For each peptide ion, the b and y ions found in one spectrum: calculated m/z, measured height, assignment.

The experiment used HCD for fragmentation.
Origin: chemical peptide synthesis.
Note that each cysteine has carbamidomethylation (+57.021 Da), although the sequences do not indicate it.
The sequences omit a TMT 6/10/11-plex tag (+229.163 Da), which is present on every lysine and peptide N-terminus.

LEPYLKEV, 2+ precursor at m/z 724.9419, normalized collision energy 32
343.254(430) b(1)
472.297(1000) b(2)
489.297(20) y(6)++
569.350(30) b(3)
601.881(320) b(6)++
604.387(170) y(3)
666.402(410) b(7)++
717.471(110) y(4)
732.413(90) b(4)
845.497(100) b(5)
880.534(30) y(5)
977.587(700) y(6)
1106.630(220) y(7)

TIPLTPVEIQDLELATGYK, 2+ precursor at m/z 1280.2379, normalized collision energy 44
331.218(1000) b(1)
376.276(190) y(1)
444.302(600) b(2)
539.339(90) y(2)
541.355(50) b(3)
596.361(170) y(3)
654.439(140) b(4)
697.408(150) y(4)
755.486(150) b(5)
768.445(120) y(5)
881.529(80) y(6)
951.608(20) b(7)
1010.572(50) y(7)
1080.650(40) b(8)
1123.656(30) y(8)
1238.683(20) y(9)
1366.742(10) y(10)

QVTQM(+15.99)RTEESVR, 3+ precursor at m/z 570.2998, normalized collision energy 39
175.119(1000) y(1)
274.187(86) y(2)
358.229(365) b(1)
360.680(32) y(6)++
361.219(419) y(3)
438.730(183) y(7)++
457.297(376) b(2)
490.262(323) y(4)
495.274(21) b(6)++
558.345(323) b(3)
610.319(54) b(8)++
619.305(301) y(5)
674.840(161) b(9)++
676.335(54) y(11)++
718.356(301) b(10)++
720.352(419) y(6)
767.890(75) b(11)++

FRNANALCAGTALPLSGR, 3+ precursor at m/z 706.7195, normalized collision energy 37
175.119(430) y(1)
232.140(70) y(2)
265.158(180) y(5)++
267.173(50) b(2)++
319.172(100) y(3)
324.195(100) b(3)++
359.714(40) b(4)++
377.239(30) b(1)
416.735(330) b(5)++
432.257(70) y(4)
452.254(520) b(6)++
508.796(400) b(7)++
529.309(1000) y(5)
588.811(640) b(8)++
624.329(230) b(9)++
642.393(290) y(6)
643.848(30) y(13)++
647.383(30) b(3)
652.840(440) b(10)++
703.364(490) b(11)++
713.430(330) y(7)
718.420(60) b(4)
738.883(380) b(12)++
795.425(190) b(13)++
814.478(250) y(8)
832.463(130) b(5)
871.500(740) y(9)
903.500(260) b(6)
942.537(590) y(10)
944.009(60) b(16)++
972.520(150) b(17)++
1016.584(190) b(7)
1102.567(590) y(11)
1215.651(100) y(12)
1247.652(40) b(9)
1400.731(50) y(14)
1476.758(40) b(12)

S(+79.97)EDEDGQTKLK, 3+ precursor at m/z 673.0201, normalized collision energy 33
376.276(130) y(1)
397.169(110) b(1)
423.812(40) y(3)++
474.336(110) y(4)++
489.360(70) y(2)
526.211(20) b(2)
538.366(30) y(5)++
566.876(1000) y(6)++
624.390(150) y(7)++
641.238(150) b(3)
688.911(370) y(8)++
746.425(80) y(9)++
764.850(20) b(9)++
770.281(20) b(4)
810.946(110) y(10)++
821.392(20) b(10)++
885.308(130) b(5)

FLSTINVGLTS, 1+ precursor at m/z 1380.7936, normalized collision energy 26
377.239(50) b(1)
490.323(110) b(2)
577.355(80) b(3)
678.402(260) b(4)
791.486(500) b(5)
905.529(600) b(6)
1004.598(1000) b(7)
1061.619(320) b(8)
1174.703(520) b(9)
1275.751(420) b(10)

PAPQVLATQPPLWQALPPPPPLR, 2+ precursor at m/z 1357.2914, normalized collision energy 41
175.119(120) y(1)
327.223(80) b(1)
385.256(40) y(3)
398.260(1000) b(2)
482.309(100) y(4)
495.313(60) b(3)
579.361(260) y(5)
623.371(570) b(4)
676.414(270) y(6)
722.440(460) b(5)
773.467(770) y(7)
835.524(330) b(6)
886.551(80) y(8)
906.561(230) b(7)
957.588(60) y(9)
1007.609(130) b(8)
1085.647(30) y(10)
1135.667(120) b(9)
1271.726(40) y(11)
1578.916(150) y(14)
1706.974(30) y(15)
1879.059(20) y(17)

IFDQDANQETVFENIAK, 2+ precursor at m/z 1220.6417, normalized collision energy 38
343.254(550) b(1)
376.276(670) y(1)
447.313(620) y(2)
490.323(230) b(2)
560.397(200) y(3)
605.350(1000) b(3)
674.440(320) y(4)
733.408(150) b(4)
803.482(180) y(5)
848.435(650) b(5)
919.472(190) b(6)
950.551(300) y(6)
1033.515(160) b(7)
1049.619(100) y(7)
1150.667(100) y(8)
1161.574(130) b(8)
1279.710(60) y(9)
1290.616(100) b(9)
1391.664(80) b(10)
1407.768(30) y(10)
1490.732(40) b(11)
1521.811(20) y(11)
1592.848(40) y(12)
1766.844(10) b(13)

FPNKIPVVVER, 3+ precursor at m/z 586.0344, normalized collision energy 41
175.119(780) y(1)
304.162(50) y(2)
349.713(10) y(6)++
377.239(580) b(1)
403.230(70) y(3)
473.300(700) b(4)++
474.291(70) b(2)
502.298(90) y(4)
529.842(660) b(5)++
578.368(60) b(6)++
584.884(60) y(8)++
588.334(70) b(3)
601.367(50) y(5)
627.902(460) b(7)++
641.906(60) y(9)++
677.437(230) b(8)++
690.432(1000) y(10)++
698.420(830) y(6)
726.971(40) b(9)++
791.492(100) b(10)++
811.504(130) y(7)
945.592(40) b(4)
1058.676(20) b(5)
1168.761(30) y(8)
1282.804(20) y(9)
1379.857(30) y(10)

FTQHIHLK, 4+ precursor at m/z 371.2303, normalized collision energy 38
292.859(20) y(5)+++
313.713(210) y(3)++
372.206(100) b(4)++
376.276(1000) y(1)
377.239(340) b(1)
428.748(20) b(5)++
438.784(10) y(5)++
478.286(160) b(2)
489.360(430) y(2)
606.345(240) b(3)
626.419(210) y(3)
739.503(20) y(4)
743.404(130) b(4)
856.488(30) b(5)

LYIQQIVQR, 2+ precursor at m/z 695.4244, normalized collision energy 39
175.119(940) y(1)
303.178(150) y(2)
343.254(950) b(1)
402.246(150) y(3)
506.318(940) b(2)
515.330(100) y(4)
619.402(660) b(3)
643.389(130) y(5)
747.460(710) b(4)
771.447(350) y(6)
875.519(1000) b(5)
884.531(470) y(7)
988.603(340) b(6)
1047.595(860) y(8)
1087.671(140) b(7)
1215.730(160) b(8)

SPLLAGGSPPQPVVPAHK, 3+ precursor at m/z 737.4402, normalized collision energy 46
257.171(330) y(2)++
292.690(90) y(3)++
317.202(580) b(1)
341.216(110) y(4)++
376.276(850) y(1)
390.750(20) y(5)++
414.255(50) b(2)
513.335(640) y(2)
527.339(1000) b(3)
584.372(230) y(3)
640.423(970) b(4)
681.424(920) y(4)
711.460(390) b(5)
768.482(230) b(6)
780.493(110) y(5)
825.503(350) b(7)
879.561(10) y(6)
912.535(320) b(8)
976.614(70) y(7)
1234.699(10) b(11)